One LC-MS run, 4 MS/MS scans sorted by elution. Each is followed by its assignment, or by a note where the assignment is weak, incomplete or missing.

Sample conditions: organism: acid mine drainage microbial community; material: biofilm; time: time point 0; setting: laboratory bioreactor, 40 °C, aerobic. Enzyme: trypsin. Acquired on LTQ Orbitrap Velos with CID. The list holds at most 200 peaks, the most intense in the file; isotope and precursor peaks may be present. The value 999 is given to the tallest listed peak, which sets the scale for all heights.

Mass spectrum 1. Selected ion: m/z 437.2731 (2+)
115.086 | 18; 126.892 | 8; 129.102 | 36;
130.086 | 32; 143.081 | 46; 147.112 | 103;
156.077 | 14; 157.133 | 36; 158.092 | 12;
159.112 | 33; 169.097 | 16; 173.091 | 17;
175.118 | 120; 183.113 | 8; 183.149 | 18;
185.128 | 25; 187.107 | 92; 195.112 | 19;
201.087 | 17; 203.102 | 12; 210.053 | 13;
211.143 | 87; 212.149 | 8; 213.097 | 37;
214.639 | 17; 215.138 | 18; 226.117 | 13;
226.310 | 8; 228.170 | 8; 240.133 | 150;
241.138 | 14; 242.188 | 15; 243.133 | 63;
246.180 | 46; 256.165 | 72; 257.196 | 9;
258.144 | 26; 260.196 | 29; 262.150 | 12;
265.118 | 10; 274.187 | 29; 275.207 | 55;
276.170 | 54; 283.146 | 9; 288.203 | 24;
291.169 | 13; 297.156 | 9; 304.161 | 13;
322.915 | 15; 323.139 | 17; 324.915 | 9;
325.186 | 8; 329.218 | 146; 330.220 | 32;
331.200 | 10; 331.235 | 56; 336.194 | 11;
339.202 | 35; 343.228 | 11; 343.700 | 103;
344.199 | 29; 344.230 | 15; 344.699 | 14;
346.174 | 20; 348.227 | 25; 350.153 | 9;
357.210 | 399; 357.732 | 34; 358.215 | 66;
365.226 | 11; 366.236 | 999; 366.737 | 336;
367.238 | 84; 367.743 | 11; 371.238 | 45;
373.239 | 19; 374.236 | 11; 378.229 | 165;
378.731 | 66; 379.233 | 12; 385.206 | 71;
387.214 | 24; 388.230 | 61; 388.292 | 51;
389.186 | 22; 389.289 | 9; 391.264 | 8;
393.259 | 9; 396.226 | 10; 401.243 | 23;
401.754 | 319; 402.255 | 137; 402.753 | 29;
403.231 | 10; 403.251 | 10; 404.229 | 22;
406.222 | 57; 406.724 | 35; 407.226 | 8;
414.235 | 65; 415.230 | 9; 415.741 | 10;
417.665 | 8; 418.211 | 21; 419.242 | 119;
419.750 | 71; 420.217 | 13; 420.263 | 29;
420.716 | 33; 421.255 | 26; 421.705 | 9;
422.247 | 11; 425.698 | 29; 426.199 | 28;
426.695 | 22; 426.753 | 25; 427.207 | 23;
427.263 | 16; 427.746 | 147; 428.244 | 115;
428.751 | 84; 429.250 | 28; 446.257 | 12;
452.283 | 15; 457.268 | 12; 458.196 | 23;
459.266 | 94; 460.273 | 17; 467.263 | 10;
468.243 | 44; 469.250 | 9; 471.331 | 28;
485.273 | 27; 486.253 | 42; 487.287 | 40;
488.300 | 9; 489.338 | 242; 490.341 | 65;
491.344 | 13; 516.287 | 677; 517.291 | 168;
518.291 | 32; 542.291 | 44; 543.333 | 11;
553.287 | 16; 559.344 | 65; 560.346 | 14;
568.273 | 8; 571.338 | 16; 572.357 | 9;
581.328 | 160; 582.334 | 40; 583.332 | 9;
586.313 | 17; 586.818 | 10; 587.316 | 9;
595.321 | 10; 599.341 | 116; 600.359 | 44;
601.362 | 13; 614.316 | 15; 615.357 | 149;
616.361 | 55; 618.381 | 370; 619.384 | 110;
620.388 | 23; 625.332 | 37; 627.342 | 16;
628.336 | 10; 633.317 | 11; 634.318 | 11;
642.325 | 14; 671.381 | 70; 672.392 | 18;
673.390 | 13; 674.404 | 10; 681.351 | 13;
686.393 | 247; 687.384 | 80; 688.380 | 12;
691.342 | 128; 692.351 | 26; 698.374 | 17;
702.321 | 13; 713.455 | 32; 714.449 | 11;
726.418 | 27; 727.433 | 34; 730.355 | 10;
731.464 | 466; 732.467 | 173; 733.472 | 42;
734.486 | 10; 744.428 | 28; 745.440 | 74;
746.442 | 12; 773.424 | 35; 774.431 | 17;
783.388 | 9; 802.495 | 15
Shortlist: no peptide assigned
Neutral mass: 872.532 Da

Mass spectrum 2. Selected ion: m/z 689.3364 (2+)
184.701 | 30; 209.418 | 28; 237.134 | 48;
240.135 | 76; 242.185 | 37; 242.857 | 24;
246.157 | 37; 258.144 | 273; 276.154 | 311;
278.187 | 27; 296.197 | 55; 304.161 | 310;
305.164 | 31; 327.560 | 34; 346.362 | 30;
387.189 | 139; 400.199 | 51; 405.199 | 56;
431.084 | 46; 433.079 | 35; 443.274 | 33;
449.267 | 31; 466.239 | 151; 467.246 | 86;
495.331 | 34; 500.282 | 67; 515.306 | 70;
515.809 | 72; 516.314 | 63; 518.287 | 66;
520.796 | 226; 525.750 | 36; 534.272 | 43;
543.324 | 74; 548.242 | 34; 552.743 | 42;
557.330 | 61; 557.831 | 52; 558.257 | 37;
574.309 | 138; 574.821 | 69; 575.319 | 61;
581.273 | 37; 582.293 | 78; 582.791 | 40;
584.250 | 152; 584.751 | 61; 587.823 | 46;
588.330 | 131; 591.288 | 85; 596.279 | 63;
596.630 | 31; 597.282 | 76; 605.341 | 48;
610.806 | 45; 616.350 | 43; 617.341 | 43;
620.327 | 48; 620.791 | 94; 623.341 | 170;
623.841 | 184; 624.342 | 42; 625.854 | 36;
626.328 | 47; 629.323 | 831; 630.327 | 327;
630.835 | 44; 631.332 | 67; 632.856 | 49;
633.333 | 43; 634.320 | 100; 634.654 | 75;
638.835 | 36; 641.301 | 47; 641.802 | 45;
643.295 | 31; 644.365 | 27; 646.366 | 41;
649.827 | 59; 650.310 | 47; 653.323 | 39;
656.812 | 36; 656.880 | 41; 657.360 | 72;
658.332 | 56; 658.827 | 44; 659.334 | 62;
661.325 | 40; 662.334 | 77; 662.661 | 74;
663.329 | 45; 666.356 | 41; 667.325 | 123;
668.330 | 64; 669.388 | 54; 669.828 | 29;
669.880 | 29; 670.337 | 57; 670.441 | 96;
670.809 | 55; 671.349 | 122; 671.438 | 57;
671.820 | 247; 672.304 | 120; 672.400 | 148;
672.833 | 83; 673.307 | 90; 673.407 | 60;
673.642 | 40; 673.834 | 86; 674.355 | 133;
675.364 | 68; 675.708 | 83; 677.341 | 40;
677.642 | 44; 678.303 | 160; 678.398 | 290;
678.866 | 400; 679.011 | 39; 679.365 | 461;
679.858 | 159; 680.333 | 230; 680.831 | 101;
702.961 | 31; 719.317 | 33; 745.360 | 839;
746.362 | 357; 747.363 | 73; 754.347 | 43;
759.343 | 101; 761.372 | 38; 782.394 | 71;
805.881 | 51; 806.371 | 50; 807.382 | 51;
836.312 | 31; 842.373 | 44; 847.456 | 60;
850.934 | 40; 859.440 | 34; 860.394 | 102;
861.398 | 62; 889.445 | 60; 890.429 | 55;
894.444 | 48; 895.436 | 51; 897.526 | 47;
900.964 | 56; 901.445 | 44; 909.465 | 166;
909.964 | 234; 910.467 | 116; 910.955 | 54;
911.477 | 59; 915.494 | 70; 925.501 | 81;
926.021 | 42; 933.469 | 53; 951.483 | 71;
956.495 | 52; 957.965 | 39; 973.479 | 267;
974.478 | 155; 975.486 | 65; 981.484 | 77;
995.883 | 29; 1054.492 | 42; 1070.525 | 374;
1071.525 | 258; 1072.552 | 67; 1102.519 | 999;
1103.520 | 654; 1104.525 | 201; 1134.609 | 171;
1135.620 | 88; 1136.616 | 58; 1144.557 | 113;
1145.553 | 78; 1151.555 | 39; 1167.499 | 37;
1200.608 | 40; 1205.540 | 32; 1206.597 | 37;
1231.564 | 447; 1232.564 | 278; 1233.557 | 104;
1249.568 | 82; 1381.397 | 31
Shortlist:
1) YFREYTLEEK [90%]
Neutral mass: 1376.658 Da
Assignments:
y2-H2O 258.14
y2 276.15
y3-H2O 387.19
y3 405.20
y4 518.29
y8++ 534.27
b4 596.28
precursor-H2O++ 680.33
precursor-H2O++ isotope 680.83
b5 759.34
y6 782.39
b6 860.39
b6 isotope 861.40
b7 973.48
b7 isotope 974.48
b7 2nd isotope 975.49
b8 1102.52
b8 isotope 1103.52
b8 2nd isotope 1104.53
b9 1231.56
b9 isotope 1232.56
b9 2nd isotope 1233.56

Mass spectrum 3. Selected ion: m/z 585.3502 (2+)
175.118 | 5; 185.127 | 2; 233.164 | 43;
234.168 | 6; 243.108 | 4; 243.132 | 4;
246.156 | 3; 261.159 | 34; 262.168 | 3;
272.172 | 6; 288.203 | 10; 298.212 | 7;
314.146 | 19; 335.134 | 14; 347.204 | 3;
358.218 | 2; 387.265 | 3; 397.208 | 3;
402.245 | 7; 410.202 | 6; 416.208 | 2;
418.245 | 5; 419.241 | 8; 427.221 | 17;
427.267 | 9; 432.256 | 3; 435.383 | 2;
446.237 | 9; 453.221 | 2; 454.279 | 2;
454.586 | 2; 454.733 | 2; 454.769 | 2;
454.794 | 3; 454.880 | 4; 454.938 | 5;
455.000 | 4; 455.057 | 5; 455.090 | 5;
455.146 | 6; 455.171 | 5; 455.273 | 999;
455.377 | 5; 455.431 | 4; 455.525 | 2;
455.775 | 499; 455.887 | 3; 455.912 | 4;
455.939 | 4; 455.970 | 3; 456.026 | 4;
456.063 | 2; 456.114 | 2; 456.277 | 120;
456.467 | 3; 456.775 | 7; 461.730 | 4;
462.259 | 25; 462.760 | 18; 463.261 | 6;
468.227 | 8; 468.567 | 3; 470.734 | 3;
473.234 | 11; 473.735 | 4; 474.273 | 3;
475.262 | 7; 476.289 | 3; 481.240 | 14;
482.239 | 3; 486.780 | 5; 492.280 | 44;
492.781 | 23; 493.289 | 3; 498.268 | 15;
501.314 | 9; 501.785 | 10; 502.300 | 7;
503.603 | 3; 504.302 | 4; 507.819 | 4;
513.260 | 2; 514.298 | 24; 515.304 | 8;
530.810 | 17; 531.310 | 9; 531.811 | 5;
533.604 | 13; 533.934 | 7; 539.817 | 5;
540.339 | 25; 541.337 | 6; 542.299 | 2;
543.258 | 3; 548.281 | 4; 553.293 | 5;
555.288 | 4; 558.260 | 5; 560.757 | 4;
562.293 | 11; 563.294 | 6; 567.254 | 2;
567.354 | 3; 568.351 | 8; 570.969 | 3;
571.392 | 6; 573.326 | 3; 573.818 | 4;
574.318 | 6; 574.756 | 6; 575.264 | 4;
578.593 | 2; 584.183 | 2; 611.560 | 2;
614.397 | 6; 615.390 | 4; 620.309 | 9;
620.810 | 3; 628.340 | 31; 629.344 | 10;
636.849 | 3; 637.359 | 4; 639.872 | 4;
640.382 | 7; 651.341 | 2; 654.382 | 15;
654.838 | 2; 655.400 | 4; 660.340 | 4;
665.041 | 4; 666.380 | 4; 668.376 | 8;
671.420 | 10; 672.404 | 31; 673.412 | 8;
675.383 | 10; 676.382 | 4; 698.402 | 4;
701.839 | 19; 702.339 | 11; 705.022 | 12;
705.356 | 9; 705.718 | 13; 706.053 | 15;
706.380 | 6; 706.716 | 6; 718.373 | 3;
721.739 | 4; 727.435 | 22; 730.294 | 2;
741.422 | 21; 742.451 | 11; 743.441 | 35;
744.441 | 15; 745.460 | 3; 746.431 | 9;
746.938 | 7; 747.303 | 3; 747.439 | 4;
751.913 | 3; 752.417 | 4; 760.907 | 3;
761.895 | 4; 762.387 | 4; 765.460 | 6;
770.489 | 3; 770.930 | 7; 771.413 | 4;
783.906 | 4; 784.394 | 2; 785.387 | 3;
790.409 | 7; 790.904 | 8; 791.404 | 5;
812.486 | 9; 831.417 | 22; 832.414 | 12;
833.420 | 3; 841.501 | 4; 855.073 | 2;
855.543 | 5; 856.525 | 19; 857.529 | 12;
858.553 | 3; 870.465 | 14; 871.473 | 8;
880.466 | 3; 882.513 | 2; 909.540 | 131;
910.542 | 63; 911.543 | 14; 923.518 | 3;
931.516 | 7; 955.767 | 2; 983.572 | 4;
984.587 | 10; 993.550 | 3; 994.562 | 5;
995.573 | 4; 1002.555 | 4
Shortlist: no reliable match
Neutral mass: 1168.686 Da

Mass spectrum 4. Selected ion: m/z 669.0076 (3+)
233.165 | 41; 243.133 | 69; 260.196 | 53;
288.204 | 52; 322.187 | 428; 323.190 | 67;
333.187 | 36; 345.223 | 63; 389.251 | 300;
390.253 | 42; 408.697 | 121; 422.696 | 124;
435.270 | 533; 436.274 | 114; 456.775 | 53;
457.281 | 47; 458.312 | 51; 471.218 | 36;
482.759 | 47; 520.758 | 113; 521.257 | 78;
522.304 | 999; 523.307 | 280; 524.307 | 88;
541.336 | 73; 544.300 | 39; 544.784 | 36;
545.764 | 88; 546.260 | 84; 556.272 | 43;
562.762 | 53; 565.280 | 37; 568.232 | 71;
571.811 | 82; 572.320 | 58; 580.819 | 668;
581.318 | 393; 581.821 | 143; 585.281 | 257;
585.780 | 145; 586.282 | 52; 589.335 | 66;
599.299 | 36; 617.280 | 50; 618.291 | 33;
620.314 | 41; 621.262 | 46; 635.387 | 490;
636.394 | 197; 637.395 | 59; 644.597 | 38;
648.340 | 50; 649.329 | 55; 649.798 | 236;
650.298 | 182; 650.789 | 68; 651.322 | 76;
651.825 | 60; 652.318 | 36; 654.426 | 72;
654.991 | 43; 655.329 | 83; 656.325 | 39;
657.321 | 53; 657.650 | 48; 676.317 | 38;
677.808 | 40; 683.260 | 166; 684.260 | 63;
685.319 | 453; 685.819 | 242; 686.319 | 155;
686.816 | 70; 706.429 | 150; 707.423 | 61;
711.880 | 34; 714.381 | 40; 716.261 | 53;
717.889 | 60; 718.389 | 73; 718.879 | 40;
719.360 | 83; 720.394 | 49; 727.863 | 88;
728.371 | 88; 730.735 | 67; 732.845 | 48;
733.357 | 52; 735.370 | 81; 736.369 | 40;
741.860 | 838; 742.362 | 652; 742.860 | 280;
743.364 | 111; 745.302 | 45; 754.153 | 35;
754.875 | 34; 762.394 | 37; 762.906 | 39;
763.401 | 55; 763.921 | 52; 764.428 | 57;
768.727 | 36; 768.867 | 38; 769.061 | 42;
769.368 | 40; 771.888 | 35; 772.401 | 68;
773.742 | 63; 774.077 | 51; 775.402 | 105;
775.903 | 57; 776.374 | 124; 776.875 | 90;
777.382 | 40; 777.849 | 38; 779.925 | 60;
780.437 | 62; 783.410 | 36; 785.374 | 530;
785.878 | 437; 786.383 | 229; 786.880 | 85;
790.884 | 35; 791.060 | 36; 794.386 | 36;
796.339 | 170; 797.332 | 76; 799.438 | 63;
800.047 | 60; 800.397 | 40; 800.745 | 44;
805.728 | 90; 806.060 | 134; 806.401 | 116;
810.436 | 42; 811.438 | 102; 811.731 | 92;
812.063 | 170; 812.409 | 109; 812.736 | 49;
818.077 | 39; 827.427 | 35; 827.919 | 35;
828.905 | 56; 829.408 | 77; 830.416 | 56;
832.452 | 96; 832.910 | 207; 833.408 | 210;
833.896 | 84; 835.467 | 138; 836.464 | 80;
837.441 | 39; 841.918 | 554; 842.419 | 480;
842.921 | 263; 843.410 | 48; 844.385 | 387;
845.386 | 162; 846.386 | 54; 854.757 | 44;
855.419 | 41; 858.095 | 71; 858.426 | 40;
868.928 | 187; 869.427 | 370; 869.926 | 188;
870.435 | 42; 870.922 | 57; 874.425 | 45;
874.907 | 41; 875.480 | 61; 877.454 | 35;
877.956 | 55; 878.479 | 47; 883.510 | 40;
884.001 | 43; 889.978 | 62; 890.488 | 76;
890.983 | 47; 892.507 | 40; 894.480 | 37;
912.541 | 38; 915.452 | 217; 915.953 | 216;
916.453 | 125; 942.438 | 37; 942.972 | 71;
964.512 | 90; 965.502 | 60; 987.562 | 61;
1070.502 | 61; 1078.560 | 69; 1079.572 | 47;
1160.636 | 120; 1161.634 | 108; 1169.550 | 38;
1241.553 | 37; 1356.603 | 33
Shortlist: not identified
Neutral mass: 2004.001 Da